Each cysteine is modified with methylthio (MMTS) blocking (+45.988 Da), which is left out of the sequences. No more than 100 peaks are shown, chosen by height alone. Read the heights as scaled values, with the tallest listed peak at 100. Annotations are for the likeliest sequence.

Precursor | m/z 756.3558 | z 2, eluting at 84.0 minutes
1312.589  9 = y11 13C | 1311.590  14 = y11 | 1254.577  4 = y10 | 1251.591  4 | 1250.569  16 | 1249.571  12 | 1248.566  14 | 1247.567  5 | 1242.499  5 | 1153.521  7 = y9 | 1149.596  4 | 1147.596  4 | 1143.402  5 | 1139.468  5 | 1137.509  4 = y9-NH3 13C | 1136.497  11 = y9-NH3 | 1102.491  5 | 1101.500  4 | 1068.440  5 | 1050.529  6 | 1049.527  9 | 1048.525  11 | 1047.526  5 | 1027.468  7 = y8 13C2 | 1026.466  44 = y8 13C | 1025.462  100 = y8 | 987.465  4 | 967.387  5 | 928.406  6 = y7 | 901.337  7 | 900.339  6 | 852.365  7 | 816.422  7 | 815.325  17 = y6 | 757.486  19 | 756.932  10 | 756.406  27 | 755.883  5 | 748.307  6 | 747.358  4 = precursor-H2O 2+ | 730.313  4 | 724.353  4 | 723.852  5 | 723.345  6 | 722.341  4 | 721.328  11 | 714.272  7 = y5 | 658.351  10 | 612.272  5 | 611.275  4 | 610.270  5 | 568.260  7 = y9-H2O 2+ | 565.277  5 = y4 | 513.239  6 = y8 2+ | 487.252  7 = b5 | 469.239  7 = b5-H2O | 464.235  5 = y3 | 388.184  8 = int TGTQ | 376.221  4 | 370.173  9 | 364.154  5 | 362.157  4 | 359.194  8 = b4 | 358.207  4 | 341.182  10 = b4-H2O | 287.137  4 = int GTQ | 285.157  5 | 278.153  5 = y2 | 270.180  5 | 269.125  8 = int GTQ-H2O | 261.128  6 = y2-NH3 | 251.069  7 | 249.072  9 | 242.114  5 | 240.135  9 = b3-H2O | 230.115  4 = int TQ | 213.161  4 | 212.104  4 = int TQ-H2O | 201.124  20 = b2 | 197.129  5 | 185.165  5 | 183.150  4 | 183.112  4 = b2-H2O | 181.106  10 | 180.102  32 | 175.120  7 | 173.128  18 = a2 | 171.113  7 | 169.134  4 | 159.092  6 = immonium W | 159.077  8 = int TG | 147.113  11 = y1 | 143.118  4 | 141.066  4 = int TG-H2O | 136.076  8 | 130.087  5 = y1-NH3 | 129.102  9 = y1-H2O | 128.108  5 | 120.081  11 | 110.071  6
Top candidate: VTGTQPITCTWMK (confidence 0.99)
Modified residues: only the fixed ones
Chemical formula: C65H106N16O19S3
Monoisotopic mass: 1510.6982 Da
Precursor error: -0.8 ppm
Bond coverage: 11 of 12
Protein: Myosin light chain kinase, smooth muscle (Mylk, D3ZFU9)
Residues: 1304-1316
Taxon: Rattus norvegicus
Observed mass: 1510.697 Da
Stretches of unproven order: V1-T2

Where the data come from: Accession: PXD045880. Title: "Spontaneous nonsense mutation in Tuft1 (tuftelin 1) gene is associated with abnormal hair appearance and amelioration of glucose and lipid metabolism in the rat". The sample derives from Rattus norvegicus. Conditions of this sample: strain: BXH6 recombinant inbred; material: liver; genotype: wild type. The digest was prepared with trypsin. Instrument used: Orbitrap Exploris 480. Fragmentation used: HCD.